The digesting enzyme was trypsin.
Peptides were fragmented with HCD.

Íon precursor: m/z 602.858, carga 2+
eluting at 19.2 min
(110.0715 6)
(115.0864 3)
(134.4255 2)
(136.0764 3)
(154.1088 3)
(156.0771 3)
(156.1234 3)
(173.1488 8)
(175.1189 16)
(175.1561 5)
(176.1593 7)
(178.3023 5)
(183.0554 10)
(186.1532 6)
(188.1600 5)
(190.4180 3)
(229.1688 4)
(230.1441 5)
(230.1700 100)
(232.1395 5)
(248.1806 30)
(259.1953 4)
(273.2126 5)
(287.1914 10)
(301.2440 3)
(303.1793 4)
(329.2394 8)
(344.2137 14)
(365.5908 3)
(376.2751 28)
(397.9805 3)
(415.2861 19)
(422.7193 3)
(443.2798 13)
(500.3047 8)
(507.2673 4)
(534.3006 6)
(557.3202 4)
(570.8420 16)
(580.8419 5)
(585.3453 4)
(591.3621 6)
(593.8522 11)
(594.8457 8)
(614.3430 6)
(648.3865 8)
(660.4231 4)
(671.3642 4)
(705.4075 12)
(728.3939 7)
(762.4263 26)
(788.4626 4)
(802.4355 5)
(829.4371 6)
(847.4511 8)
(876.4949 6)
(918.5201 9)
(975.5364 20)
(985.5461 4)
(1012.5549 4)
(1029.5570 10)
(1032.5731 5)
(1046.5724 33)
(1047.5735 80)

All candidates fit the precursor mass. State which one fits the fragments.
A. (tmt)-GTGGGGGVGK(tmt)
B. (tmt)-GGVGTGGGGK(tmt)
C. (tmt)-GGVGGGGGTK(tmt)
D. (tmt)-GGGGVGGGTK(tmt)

Which one? C, (tmt)-GGVGGGGGTK(tmt). Matched b and y ions per candidate: 4 for A, 9 for B, 15 for C and 11 for D.

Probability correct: 0.99
Ions assigned: whole tag 230.1700, y(1) 376.2751, y(7) 762.4263, a(3) 415.2861, b(2) 344.2137, b(3) 443.2798, y(6) 705.4075, precursor-H2O^2 593.8522, b(1) 287.1914, y(9) 918.5201, y(5) 648.3865, b(4) 500.3047, b(8) 728.3939, b(9) 829.4371, b(6) 614.3430, y(4) 591.3621, a(1) 259.1953, b(5) 557.3202, b(7) 671.3642